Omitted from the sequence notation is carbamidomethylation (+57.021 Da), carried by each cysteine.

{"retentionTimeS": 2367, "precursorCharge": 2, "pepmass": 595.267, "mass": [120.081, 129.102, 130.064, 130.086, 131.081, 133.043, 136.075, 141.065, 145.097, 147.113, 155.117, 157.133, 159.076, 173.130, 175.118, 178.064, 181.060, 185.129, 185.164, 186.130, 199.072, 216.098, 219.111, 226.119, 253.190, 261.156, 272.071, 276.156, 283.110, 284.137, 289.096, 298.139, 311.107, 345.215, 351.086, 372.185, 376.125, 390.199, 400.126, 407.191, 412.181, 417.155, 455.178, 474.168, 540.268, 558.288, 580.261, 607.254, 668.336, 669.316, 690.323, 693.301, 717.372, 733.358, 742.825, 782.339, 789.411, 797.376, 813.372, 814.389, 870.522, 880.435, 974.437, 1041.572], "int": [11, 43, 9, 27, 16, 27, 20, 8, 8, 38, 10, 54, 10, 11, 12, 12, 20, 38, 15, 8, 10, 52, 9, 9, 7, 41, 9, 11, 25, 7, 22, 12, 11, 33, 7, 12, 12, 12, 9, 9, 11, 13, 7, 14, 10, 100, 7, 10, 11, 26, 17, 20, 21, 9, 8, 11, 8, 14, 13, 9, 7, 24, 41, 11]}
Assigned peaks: 558.288: y5 | 216.098: b2 | 129.102: y1-H2O | 261.156: y2 | 974.437: y8 | 147.113: y1 | 130.086: y1-NH3 | 133.043: immonium C(cam) | 669.316: y6-NH3 | 797.376: y7-NH3 | 417.155: int. QCQ | 376.125: b3 | 372.185: y3-H2O | 390.199: y3 | 298.139: int. PAE | 668.336: y6-H2O | 412.181: int. PAEN | 199.072: b2-NH3
Ranked matches:
* SQCQQPAENK	99%
Elemental formula: C46H76N16O19S; Theoretical neutral mass: 1188.5193 Da; Cleavages seen: 6 of 9; Source protein: Adenylyl cyclase-associated protein 1 (CAP1, Q01518); Position in protein: 91-100; Order not fixed by the main ion series: S1-Q2, P6-A7

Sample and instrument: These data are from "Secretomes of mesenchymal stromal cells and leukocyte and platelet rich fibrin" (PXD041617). The sample was prepared from Homo sapiens. Sample details: material: L-PRF conditioned medium; extract: conditioned medium, 3 kDa ultrafiltration. Proteins were subjected to digestion with trypsin. Run on LTQ Orbitrap Elite, fragmented with HCD.